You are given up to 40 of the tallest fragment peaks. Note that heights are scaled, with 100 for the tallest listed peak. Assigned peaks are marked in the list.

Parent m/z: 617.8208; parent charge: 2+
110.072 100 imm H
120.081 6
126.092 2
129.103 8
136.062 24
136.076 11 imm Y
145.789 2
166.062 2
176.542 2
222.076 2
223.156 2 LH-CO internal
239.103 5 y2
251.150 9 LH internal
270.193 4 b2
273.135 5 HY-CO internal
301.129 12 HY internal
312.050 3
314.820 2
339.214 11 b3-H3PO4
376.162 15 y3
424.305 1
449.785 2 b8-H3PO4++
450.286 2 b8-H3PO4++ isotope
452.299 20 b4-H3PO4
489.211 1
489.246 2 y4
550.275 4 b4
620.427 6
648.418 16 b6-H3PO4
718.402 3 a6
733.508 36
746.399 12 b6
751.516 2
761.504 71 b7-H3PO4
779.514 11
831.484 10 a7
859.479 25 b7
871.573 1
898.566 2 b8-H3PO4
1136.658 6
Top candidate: RLS(+79.97)LPVLHYG
P(correct): 0.99
Chemical formula: C54H88N15O16P | Error: -0.1 ppm | Bonds covered: 5 of 9 | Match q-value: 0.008 | Protein match: cyclin-dependent kinase (A0A913X2Q7) | Taxon: Exaiptasia diaphana

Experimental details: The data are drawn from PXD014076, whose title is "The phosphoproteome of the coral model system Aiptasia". Source species: Exaiptasia diaphana. Sample conditions: material: whole anemones; extract: TiO2 phosphopeptide enrichment after high pH fractionation. Protein digestion was performed with trypsin. Fragments with a clear isotope pattern were recalculated as singly charged ions.